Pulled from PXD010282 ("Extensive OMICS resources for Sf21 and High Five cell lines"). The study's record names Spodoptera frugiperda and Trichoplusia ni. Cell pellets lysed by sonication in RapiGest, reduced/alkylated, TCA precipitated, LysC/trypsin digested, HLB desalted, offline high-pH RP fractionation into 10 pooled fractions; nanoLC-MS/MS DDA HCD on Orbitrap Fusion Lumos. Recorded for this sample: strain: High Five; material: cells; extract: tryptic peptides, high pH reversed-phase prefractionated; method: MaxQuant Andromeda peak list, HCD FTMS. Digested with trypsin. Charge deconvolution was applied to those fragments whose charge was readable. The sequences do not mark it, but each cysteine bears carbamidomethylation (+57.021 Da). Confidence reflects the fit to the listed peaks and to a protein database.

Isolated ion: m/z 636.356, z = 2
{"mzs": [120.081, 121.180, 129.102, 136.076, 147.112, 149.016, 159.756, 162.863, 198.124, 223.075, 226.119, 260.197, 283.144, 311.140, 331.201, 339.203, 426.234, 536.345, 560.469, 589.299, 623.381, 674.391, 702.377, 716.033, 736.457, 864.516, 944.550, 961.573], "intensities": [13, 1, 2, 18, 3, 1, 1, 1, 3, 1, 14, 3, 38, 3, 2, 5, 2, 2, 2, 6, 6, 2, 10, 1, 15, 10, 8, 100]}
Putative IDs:
#1 FYPQLSYLIK	near certain, 99%
Mods: none
Monoisotopic mass: 1270.6962 Da
Matched intensity: 92%
Cleavages seen: 7 of 9
Precursor neutral mass: 1270.697 Da
Residues whose order the peaks leave open: F1-Y2, Y7-L8
Fragment matches: 147.112 -> y1, 260.197 -> y2, 536.345 -> y4, 623.381 -> y5, 736.457 -> y6, 864.516 -> y7, 961.573 -> y8, 311.140 -> b2, 129.102 -> y1-H2O, 944.550 -> y8-NH3, 283.144 -> a2, 198.124 -> internal PQ-CO, 226.119 -> internal PQ, 339.203 -> internal PQL, 426.234 -> internal PQLS, 589.299 -> internal PQLSY, 120.081 -> immonium F, 136.076 -> immonium Y